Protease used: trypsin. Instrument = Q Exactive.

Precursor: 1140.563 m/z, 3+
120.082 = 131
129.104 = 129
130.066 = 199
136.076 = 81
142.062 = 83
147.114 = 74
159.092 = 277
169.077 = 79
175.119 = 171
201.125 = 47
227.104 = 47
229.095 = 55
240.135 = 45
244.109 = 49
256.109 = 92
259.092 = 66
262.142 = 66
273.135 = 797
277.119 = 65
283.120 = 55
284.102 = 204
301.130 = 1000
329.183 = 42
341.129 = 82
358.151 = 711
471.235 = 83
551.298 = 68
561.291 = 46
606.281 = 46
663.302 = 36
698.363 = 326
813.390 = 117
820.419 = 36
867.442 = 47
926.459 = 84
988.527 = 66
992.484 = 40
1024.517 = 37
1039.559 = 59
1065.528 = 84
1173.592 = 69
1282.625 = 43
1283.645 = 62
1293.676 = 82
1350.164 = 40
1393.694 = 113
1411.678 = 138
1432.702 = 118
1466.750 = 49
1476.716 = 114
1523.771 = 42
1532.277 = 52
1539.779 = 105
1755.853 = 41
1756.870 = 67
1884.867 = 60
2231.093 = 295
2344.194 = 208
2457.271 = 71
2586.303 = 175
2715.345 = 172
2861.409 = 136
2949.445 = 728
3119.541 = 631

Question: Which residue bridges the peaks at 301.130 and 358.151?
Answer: The gap equals 57.021 and corresponds to glycine (G), which has a residue mass of 57.021.

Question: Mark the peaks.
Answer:
175.119,y1 +R
551.298,y4 +FTQ
698.363,y5 +F
813.390,y6 +D
1039.559,y8 +LL
1411.678,y11 +ENE
1539.779,y12 +K
1755.853,y14 +TD
1065.528,y17^2+ +FVQ
2231.093,y18 +T
2344.194,y19 +L
2457.271,y20 +L
2586.303,y21 +E
2715.345,y22 +E
2949.445,y24 +SF
3119.541,y26 +GI
301.130,b2 +NW
358.151,b3 +G
471.235,b4 +I
283.120,b2-18
284.102,b2-17
341.129,b3-17
273.135,a2
201.125,int. IS
244.109,int. WG
259.092,int. EE
277.119,int. FE
329.183,int. VQT
120.082,F immonium
159.092,W immonium
1756.870,y14 13C

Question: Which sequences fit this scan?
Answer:
1) NWGISFEELLTFVQTDKENELLDFFTQR (high)